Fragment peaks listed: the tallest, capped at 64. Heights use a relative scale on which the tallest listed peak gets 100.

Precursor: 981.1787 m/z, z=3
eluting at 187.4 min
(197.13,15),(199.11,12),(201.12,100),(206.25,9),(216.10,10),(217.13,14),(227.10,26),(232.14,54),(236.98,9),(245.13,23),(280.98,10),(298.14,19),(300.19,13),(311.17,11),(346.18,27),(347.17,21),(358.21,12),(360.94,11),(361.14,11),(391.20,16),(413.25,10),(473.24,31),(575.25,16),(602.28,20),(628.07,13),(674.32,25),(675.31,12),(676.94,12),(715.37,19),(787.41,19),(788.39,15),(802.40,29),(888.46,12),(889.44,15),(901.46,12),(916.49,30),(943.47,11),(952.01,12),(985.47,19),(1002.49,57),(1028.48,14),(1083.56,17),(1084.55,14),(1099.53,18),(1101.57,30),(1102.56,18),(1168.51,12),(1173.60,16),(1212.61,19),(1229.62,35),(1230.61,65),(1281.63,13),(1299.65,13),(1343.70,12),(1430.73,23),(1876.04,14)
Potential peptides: unassigned
Precursor neutral mass: 2940.514 Da

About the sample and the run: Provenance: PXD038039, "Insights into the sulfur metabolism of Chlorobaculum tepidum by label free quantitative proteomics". Sample from Chlorobaculum tepidum TLS. Protein digestion was performed with trypsin. The peptide ions were fragmented by HCD.